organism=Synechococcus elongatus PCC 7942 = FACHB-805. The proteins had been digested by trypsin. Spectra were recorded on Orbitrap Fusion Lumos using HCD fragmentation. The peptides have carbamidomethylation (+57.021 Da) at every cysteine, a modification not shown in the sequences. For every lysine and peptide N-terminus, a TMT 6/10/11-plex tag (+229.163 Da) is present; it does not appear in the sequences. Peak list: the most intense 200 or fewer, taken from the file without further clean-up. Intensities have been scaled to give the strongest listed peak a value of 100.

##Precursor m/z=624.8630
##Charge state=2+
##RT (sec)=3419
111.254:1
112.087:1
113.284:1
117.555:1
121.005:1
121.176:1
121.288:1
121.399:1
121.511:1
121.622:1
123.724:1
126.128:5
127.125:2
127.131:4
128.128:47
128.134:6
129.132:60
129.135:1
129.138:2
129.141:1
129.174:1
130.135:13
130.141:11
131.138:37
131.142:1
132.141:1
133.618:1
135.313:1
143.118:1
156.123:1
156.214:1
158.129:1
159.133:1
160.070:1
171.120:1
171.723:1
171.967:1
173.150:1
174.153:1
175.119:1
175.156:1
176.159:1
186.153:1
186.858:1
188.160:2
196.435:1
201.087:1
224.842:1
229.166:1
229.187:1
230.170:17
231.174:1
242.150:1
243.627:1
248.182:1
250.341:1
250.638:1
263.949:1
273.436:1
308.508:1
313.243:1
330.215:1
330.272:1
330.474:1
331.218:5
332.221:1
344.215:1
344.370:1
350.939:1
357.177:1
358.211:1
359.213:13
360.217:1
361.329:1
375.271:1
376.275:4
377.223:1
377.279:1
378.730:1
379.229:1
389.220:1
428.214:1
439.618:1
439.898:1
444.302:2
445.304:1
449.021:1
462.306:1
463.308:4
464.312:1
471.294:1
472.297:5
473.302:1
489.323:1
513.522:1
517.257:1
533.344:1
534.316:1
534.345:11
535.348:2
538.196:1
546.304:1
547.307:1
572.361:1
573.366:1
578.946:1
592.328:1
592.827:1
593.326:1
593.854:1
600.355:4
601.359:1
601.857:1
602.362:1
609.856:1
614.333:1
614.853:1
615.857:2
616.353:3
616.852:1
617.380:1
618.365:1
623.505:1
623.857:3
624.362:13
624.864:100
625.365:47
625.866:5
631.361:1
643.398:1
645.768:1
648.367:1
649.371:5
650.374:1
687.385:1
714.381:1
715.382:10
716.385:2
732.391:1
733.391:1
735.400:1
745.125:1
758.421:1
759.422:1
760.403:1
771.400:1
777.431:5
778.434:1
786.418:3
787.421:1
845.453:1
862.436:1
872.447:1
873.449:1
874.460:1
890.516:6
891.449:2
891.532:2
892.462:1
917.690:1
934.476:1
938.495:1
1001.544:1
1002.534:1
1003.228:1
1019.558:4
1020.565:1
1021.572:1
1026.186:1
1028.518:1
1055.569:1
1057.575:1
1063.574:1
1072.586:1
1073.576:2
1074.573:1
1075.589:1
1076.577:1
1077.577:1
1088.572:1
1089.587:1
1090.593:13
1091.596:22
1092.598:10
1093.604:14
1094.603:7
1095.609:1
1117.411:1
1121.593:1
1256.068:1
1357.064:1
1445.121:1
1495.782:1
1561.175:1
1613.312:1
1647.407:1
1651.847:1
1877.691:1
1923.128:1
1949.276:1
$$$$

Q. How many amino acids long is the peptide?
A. It contains 7 residues.

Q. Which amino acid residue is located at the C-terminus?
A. Residue: lysine (K).

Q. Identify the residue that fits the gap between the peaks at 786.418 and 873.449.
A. Measured gap 87.031 versus residue mass 87.032: a match to serine (S).

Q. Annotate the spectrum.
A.
  376.28 y1
  463.31 y2
  534.35 y3
  649.37 y4
  777.43 y5
  389.22 y5 2+
  890.52 y6
  359.21 b1
  472.30 b2
  600.36 b3
  715.38 b4
  786.42 b5
  873.45 b6
  445.30 y2-H2O
  631.36 y4-H2O
  759.42 y5-H2O
  760.40 y5-NH3
  331.22 a1
  444.30 a2
  572.36 a3
  687.39 a4
  758.42 a5
  845.45 a6
  615.86 p-H2O 2+
  616.35 p-NH3 2+
  624.86 p 2+
  242.15 internal LQ
  357.18 internal LQD
  428.21 internal LQDA
  230.17 cleaved tag
  126.13 reporter
  127.13 reporter
  127.13 reporter
  128.13 reporter
  128.13 reporter
  129.13 reporter
  129.14 reporter
  129.14 reporter
  129.14 reporter
  130.14 reporter
  130.14 reporter
  131.14 reporter
  131.14 reporter
  132.14 reporter iso1
  231.17 cleaved tag iso1
  332.22 a1 iso1
  360.22 b1 iso1
  377.28 y1 iso1
  464.31 y2 iso1
  473.30 b2 iso1
  535.35 y3 iso1
  573.37 a3 iso1
  601.36 b3 iso1
  602.36 b3 iso2
  616.85 p-NH3 2+ iso1
  625.37 p 2+ iso1
  625.87 p 2+ iso2
  650.37 y4 iso1
  716.39 b4 iso1
  778.43 y5 iso1
  787.42 b5 iso1
  874.46 b6 iso1
  891.53 y6 iso1

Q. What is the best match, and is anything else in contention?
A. ELQDASK, probability 99%

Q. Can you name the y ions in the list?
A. y1, y2, y3, y4, y5 and y6.

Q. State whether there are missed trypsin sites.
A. None were missed.

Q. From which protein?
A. SpoVT-AbrB domain-containing protein (Synpcc7942_2255, Q31KY4), residues 22 to 28.

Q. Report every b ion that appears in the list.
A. b1, b2, b3, b4, b5 and b6.